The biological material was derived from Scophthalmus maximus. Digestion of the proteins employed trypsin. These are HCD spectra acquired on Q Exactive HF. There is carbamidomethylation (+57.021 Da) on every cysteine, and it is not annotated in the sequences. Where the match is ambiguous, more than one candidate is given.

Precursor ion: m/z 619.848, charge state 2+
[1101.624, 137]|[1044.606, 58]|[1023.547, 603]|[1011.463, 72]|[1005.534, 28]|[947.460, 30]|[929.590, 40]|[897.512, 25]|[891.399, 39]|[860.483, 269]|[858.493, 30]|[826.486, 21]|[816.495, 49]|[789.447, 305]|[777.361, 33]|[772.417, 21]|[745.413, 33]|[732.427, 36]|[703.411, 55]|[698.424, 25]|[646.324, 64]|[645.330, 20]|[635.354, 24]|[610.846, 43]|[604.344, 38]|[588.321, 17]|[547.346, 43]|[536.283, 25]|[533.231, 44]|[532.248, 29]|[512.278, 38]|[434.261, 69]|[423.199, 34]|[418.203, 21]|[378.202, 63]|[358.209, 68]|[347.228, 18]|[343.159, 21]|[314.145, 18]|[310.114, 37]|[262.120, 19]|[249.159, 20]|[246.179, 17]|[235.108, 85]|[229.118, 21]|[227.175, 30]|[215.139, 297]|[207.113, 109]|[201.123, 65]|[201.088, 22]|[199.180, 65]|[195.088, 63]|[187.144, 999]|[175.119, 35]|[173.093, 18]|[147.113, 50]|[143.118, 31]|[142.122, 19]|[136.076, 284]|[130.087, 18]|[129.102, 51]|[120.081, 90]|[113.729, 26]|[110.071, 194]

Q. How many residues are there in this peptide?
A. 11 residues in total.

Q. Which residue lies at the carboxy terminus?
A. Arginine, symbol R.

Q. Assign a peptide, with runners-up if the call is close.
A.
1. HGDLLVLNTTR | 0.95

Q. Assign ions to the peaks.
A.
110.07: immonium H
175.12: y1
195.09: b2
310.11: b3
423.20: b4
536.28: b5
604.34: y5
610.85: prec-H2O++
635.35: b6
703.41: y6
816.50: y7
1044.61: y9
1101.62: y10
Another precursor seems to contribute: TIYAGNALSTVK [z=2] - y1 147.11, b2 215.14, y2 246.18, y3 347.23, b3 378.20, y4 434.26, y5 547.35, y7 732.43, y8 789.45, y9 860.48, y10 1023.55